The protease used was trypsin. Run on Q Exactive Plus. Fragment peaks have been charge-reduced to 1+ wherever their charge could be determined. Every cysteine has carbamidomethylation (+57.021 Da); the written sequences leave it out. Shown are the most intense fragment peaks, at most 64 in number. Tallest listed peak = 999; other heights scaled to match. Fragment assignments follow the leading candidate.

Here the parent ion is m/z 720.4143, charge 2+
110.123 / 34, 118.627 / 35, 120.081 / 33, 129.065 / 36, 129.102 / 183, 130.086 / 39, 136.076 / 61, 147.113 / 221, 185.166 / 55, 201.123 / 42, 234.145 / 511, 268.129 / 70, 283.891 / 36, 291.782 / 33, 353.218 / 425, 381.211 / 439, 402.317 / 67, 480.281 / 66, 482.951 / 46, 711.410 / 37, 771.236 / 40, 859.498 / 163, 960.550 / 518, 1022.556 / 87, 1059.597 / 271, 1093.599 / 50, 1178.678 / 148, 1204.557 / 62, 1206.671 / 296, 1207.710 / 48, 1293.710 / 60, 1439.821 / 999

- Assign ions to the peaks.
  {"p": 1439.821, "y9": 960.550, "y2": 234.145, "b4": 381.211, "a4": 353.218, "b12": 1206.671, "y10": 1059.597, "y1": 147.113, "y1-H2O": 129.102, "y8": 859.498, "b10": 1022.556, "b3": 268.129, "b5": 480.281, "b13": 1293.710, "b11": 1093.599, "internal-VT": 201.123, "y1-NH3": 130.086, "p-H2O²⁺": 711.410}

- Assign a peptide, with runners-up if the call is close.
  (-17.03)-QGVIVTGIRDAISK
Chance of being right: 99%